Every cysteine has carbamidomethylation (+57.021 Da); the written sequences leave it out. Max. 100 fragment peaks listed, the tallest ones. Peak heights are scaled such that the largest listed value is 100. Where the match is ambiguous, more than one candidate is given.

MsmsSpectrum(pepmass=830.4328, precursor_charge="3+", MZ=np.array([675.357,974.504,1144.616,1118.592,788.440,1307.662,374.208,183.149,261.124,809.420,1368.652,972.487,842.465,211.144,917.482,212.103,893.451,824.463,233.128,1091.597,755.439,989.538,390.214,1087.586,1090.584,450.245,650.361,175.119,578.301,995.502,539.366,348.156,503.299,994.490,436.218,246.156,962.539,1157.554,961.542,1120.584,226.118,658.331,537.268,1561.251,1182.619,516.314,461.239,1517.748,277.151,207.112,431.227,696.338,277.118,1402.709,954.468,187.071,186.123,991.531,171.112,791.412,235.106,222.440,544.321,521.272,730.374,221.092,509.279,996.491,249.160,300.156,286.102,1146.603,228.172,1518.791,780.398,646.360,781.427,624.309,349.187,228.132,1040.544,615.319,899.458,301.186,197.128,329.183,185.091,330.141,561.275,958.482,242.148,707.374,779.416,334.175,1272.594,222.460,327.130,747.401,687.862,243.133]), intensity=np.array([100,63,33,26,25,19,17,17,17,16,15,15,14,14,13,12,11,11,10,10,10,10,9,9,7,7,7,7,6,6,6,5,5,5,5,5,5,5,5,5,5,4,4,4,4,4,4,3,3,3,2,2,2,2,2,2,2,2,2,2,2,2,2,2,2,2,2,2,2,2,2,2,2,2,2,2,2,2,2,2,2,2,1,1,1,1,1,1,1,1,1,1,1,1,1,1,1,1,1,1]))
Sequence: YGKSPYIYPLYGLGELPQGFAR (confidence 99%)
Mass error: -1.0 ppm
Protein: Rab GDP dissociation inhibitor (BJF96_g142, A0A2J8CHB7)
Residues: 230-251
Species: Verticillium dahliae
Precursor neutral mass: 2488.277 Da
Residues the ladder does not order: Y1-G2, P5-Y6, P9-L10, G19-F20
Assigned peaks:
ion	m/z
GL internal	171.112
y1	175.119
PL-CO internal	183.149
SP internal	185.091
GK internal	186.123
GE internal	187.071
PL internal	211.144
b2	221.092
PQ internal	226.118
GLG internal	228.132
PY-CO internal	233.128
EL internal	243.133
y2	246.156
PY internal	261.124
LGE internal	300.156
LYG internal	334.175
SPY internal	348.156
b3	349.187
PYI internal	374.208
PLYG internal	431.227
b4	436.218
y4	450.245
SPYI internal	461.239
PYIY internal	537.268
y5-NH3	561.275
y5	578.301
y6-NH3	658.331
y6	675.357
b6	696.338
a7	781.427
y7	788.440
b7-H2O	791.412
b7	809.420
y8	917.482
b8-H2O	954.468
b8	972.487
y9	974.504
y10	1087.586
y11	1144.616
b10	1182.619
y12	1307.662
b12	1402.709

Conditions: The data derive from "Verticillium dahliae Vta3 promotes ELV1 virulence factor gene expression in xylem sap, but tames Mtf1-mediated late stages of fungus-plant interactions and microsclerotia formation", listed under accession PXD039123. The material is from Verticillium dahliae JR2. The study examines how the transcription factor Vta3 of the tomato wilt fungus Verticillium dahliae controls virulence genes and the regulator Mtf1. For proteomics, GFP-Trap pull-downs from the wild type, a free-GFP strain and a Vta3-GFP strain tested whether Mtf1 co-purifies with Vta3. The sample: strain: JR2; material: mycelium; medium: potato dextrose medium; time: 5 days growth; extract: GFP-Trap pull-down eluate. Digestion of the proteins employed trypsin. Spectra from Q Exactive HF. Fragment m/z values are singly charged equivalents where a charge could be assigned, and as recorded otherwise.